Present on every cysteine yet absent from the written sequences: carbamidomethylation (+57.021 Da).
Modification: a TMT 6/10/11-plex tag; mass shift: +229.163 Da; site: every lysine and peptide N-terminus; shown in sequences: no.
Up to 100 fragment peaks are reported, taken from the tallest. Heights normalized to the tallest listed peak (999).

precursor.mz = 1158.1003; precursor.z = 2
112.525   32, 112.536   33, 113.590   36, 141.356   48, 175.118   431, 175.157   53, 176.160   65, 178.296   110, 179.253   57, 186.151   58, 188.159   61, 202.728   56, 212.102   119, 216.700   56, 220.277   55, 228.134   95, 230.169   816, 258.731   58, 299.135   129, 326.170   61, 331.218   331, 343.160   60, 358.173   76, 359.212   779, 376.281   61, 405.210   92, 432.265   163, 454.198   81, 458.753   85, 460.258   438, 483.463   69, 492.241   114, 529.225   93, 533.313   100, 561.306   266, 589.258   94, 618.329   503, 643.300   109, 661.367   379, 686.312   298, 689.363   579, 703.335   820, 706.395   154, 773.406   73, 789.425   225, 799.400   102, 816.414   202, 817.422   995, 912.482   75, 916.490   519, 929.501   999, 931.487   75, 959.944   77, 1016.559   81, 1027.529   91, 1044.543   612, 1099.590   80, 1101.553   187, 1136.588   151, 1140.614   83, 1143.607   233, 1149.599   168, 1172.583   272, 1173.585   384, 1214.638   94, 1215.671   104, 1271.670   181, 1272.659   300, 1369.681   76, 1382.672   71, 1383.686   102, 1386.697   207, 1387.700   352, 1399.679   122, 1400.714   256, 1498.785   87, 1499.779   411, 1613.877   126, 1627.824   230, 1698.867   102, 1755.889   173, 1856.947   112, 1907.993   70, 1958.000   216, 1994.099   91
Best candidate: ETTGAQVQVAGDLLPNSTER
Confidence in the match: 99%
Calculated mass: 2314.1968 Da | Matched intensity: 76% | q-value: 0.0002 | Observed mass: 2314.186 Da
Interpreted peaks:
929.50 → y8
817.42 → b6
703.34 → y6
230.17 → cleaved tag
359.21 → b1
1044.54 → b8
689.36 → b5
916.49 → b7
618.33 → b4
460.26 → b2
175.12 → y1
1499.78 → b13
1173.59 → y11 M+1
661.37 → a5
331.22 → a1
686.31 → y6-NH3
1172.58 → y11
561.31 → b3
1143.61 → b9
789.43 → a6
1386.70 → b12
816.41 → y7
1101.55 → y10
1271.67 → b11
1149.60 → precursor-NH3++
432.27 → a2
299.14 → int. PNS
212.10 → int. PN
492.24 → y4
1383.69 → y13-NH3 M+1
799.40 → b6-H2O
533.31 → a3
228.13 → int. QV
589.26 → y5-NH3
1214.64 → b10
529.23 → int. PNSTE
405.21 → y3
1027.53 → b8-NH3
1498.79 → y14
1016.56 → a8
358.17 → int. TGAQ
1369.68 → b12-NH3
912.48 → y8-NH3
1382.67 → y13-NH3
343.16 → int. VAGD

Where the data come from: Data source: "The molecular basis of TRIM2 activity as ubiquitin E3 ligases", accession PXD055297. The study covers Homo sapiens and Mus musculus. Recorded for this sample: method: TMT isobaric labelling, high pH reversed-phase fractionation, nanoLC-MS/MS DDA; fraction: fraction 7. Cleaved with trypsin. MS/MS fragmentation: HCD.